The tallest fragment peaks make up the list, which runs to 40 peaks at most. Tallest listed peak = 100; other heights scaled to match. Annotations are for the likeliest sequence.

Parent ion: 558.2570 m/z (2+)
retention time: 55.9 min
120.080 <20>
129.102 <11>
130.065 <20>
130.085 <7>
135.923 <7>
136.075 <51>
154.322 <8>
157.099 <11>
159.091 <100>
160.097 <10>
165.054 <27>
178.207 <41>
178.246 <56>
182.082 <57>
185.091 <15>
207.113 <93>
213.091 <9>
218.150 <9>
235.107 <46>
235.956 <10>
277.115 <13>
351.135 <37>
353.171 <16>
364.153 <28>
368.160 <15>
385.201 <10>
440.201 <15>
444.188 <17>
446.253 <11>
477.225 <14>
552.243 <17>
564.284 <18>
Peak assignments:
120.080,immonium F
136.075,immonium Y
157.099,internal-SP-CO
159.091,immonium W
160.097,immonium W 13C
182.082,y1
185.091,internal-SP
207.113,a2
235.107,b2
277.115,internal-FE
364.153,b3
368.160,y2
477.225,b4
552.243,y4
Peptide: SFELSPSWY (confidence 99%)
Calculated monoisotopic mass: 1114.4971 Da; Bonds covered: 6 of 8; Stretches of unproven order: S1-F2, P6-S7

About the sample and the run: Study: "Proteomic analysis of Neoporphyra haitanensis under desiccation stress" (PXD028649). Sample from Pyropia haitanensis. Sample details: material: thalli; treatment: desiccation to 5% relative water content. The proteins had been digested by trypsin. Spectra were acquired by HCD fragmentation; the instrument was Orbitrap Fusion Lumos.